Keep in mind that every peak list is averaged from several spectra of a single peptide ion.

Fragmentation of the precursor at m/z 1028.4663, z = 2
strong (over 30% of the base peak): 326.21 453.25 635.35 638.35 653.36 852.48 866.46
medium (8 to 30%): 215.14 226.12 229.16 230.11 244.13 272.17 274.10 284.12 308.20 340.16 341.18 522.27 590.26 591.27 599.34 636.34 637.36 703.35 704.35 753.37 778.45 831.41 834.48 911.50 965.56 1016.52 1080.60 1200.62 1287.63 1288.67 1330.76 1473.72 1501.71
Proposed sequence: SDAFYDASNSSPLDSLNPR (0.60)
What each peak is: 272.17 -> y2, 274.10 -> b3, 911.50 -> y8

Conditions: The sample derives from Escherichia coli. The method of fragmentation was HCD.